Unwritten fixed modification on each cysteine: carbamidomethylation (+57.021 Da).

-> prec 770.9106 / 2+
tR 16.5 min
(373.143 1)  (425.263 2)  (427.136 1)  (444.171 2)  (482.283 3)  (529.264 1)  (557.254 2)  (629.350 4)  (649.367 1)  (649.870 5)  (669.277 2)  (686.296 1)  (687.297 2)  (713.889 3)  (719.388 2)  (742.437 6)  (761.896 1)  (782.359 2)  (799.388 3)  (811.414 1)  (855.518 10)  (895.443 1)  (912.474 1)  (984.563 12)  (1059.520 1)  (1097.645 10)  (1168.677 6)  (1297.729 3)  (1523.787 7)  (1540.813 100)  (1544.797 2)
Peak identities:
y3	425.263
y4	482.283
y5	629.350
y6	742.437
y7	855.518
y8	984.563
y9	1097.645
y10	1168.677
y11	1297.729
y11²⁺	649.367
y12²⁺	713.889
b4	444.171
b5	557.254
b6	686.296
b7	799.388
b8	912.474
b9	1059.520
b6-NH3	669.277
b7-NH3	782.359
b8-NH3	895.443
a5	529.264
precursor-H2O²⁺	761.896
precursor	1540.813
Peptide matches:
1. NEEALELLFGHLR (very high)
Formula: C69H109N19O21
Calculated mass: 1539.8045 Da
Mass error: +1.4 ppm
Bonds covered: 10 of 12
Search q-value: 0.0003
Protein: Chaperedoxin (cnoX, P77395)
Species: Escherichia coli

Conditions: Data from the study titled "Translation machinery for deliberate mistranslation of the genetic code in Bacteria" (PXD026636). Sample source (organism): Escherichia coli. The study examines whether an unusual prolyl-tRNA synthetase isoform (ProRSx) and its tRNA (tRNAProA), found mainly in plant-pathogenic Streptomyces, let cells read GCU alanine codons as proline. A GFP-mCherry reporter protein was purified from Escherichia coli and analysed by mass spectrometry to detect Ala→Pro substitutions. Sample details: material: affinity-purified GFP-mCherry reporter protein; extract: trypsin and chymotrypsin digest. Cleaved with trypsin. Instrument used: timsTOF Pro.